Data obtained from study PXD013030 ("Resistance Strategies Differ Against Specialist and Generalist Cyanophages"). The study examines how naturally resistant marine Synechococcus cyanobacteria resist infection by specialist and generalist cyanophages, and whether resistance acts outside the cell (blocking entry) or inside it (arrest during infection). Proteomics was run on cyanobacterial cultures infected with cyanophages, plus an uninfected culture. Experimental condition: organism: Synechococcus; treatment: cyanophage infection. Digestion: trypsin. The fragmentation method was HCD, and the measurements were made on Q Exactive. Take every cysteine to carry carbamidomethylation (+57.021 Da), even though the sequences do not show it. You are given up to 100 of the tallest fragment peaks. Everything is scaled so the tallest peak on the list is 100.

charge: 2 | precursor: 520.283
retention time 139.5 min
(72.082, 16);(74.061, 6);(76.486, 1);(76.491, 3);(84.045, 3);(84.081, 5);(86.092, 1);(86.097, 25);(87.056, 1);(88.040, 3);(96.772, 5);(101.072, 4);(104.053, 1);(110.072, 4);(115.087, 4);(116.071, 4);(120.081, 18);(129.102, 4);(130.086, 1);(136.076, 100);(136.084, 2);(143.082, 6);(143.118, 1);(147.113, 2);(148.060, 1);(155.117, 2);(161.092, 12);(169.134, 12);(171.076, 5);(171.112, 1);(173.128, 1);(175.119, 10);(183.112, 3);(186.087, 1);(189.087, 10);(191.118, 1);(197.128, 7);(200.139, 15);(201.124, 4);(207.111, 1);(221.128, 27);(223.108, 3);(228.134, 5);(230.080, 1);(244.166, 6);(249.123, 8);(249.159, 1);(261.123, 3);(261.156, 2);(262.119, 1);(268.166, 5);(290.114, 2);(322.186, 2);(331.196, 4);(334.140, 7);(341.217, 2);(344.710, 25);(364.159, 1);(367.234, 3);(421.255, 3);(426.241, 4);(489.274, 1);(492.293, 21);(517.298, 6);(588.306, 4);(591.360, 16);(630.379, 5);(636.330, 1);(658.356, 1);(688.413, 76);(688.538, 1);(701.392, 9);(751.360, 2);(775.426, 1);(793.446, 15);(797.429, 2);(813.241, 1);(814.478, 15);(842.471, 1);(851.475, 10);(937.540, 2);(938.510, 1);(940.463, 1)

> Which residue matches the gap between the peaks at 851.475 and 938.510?
Subtraction gives 87.035, which matches the residue mass of serine (S) (87.032).

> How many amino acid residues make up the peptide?
It contains 9 residues.

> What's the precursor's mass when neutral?
Using (m/z − 1.00728) × 2, the mass is 1038.551 Da.

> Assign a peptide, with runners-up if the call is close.
TSYPVAVFR
Posterior probability: 99%

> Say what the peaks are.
{"72.08": "imm(V)", "74.06": "a(1)+", "120.08": "imm(F)", "136.08": "imm(Y)", "143.12": "internal-VA-CO", "161.09": "a(2)+", "169.13": "internal-PV-CO", "171.08": "b(2)-H2O+", "171.11": "internal-VA", "175.12": "y(1)+", "189.09": "b(2)+", "197.13": "internal-PV", "261.12": "internal-YP", "268.17": "internal-PVA", "322.19": "y(2)+", "334.14": "b(3)-H2O+", "344.71": "y(6)++", "367.23": "internal-PVAV", "421.26": "y(3)+", "426.24": "y(7)++", "492.29": "y(4)+", "591.36": "y(5)+", "688.41": "y(6)+", "851.48": "y(7)+", "938.51": "y(8)+"}

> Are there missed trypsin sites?
None were missed.

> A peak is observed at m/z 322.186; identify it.
The ion observed at m/z 322.186 is y(2)+. It represents the last 2 residues (FR), charge 1+.

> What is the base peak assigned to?
At m/z 136.076: imm(Y), corresponding to the immonium ion of tyrosine.